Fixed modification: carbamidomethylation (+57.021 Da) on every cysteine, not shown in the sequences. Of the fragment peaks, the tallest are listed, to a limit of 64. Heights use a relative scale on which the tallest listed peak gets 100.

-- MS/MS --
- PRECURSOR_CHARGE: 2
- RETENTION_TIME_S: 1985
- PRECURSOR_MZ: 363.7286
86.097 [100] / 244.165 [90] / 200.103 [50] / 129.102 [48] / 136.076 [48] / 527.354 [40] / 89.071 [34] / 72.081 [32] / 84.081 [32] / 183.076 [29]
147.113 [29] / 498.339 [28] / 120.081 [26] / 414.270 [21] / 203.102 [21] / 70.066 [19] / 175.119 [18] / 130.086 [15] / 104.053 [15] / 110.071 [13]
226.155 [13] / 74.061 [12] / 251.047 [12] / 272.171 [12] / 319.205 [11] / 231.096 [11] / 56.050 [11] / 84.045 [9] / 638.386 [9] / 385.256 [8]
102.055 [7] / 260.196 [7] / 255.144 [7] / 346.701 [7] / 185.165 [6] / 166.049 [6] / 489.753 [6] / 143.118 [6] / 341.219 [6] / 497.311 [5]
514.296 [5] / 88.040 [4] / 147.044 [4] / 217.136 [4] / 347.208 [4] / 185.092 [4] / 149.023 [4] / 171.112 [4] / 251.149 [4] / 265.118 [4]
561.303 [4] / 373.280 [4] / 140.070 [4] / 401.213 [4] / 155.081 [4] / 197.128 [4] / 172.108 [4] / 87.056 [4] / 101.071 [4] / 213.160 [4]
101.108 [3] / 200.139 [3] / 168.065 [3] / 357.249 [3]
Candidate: AQLGLPK
Match confidence: almost certain, 99%
PTMs: none
Monoisotopic mass: 725.4436 Da
Precursor mass error: -1.3 ppm
Explained intensity: 54%
Cleavages seen: 5 of 6
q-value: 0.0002
Protein: Methionine--tRNA ligase, cytoplasmic (100118578, A0A7M7LKN2)
Residues: 767-773
Observed mass: 725.443 Da
Stretches of unproven order: A1-Q2
Interpreted peaks: {"147.113": "y1", "244.165": "y2", "357.249": "y3", "414.270": "y4", "527.354": "y5", "200.103": "b2", "129.102": "y1-H2O", "130.086": "y1-NH3", "226.155": "y2-H2O", "638.386": "y6-NH3", "183.076": "b2-NH3", "172.108": "a2", "143.118": "internal LG-CO", "171.112": "internal LG", "70.066": "immonium P", "84.045": "immonium Q-NH3", "84.081": "immonium K-NH3", "86.097": "immonium L/I", "101.071": "immonium Q", "101.108": "immonium K"}

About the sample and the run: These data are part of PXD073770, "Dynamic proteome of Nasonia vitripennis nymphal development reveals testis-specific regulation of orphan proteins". The sample originates from Nasonia vitripennis. Protease: trypsin. The mass spectrometer was Q Exactive HF.